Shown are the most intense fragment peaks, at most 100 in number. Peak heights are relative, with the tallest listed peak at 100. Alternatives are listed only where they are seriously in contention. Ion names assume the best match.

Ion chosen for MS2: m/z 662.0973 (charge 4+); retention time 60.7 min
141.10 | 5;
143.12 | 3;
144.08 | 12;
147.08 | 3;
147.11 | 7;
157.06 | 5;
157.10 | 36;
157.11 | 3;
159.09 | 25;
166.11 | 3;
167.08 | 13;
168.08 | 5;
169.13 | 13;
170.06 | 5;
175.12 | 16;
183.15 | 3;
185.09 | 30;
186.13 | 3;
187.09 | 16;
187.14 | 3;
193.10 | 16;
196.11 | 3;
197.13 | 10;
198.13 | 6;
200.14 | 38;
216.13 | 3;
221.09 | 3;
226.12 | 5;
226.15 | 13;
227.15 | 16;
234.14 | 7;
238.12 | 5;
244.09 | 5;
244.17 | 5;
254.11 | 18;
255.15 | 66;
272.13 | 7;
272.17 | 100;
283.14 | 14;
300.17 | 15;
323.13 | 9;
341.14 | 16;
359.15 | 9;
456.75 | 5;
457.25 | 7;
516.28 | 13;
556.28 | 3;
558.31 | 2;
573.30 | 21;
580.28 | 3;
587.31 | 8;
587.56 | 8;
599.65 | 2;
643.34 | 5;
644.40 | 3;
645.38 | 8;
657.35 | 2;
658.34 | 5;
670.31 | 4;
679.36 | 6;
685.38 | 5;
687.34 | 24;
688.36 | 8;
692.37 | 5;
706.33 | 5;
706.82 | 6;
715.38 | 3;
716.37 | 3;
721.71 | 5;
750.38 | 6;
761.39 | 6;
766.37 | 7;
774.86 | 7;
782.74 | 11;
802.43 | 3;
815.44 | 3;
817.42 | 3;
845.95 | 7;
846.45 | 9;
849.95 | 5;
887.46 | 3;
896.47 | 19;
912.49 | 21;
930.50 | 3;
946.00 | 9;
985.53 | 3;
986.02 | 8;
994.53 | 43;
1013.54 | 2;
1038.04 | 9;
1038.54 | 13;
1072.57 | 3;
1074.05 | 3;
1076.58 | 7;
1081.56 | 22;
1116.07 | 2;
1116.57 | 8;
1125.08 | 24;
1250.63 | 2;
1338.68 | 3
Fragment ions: 147.11 y1+ +K, 234.14 y2+ +S, 516.28 y5+ +PGQ, 573.30 y6+ +G, 687.34 y7+ +N, 815.44 y8+ +K, 912.49 y9+ +P, 456.75 y9++, 1013.54 y10+ +T, 845.95 y16++, 896.47 y17++ +T, 946.00 y18++ +V, 994.53 y19++ +P, 1038.04 y20++ +S, 692.37 y20+++, 1081.56 y21++ +S, 1125.08 y22++ +S, 750.38 y22+++, 782.74 y23+++ +P, 587.31 y23++++, 300.17 b2+ +WL, 216.13 y2-H2O+, 556.28 y6-NH3+, 670.31 y7-NH3+, 887.46 y17-H2O++, 985.53 y19-H2O++, 986.02 y19-NH3++, 1116.07 y22-H2O++, 1116.57 y22-NH3++, 272.17 a2+, 157.10 PS-CO internal, 167.08 PS-H2O internal, 169.13 PV-CO internal, 185.09 PS internal, 193.10 GY-CO internal, 197.13 PV internal, 221.09 GY internal, 226.15 PK internal, 254.11 PSS-H2O internal, 272.13 PSS internal, 359.15 PSSS internal, 159.09 imm. W, 587.56 y23++++ isotope, 846.45 y16++ isotope, 1038.54 y20++ isotope
Rank 1: WLPSSSPVTGYRVTTTPKNGPGQSK
Match confidence: 99%
Intensity explained: 61% | Bonds covered: 16 of 24 | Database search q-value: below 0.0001 | Neutral mass: 2644.360 Da | Order not shown by the fragments: W1-L2, G10-T15, P21-Q23

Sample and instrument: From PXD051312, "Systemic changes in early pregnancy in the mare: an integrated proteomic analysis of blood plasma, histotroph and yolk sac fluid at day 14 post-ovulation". Species: Equus caballus. Proteolytic enzyme: trypsin. The fragments were produced by HCD.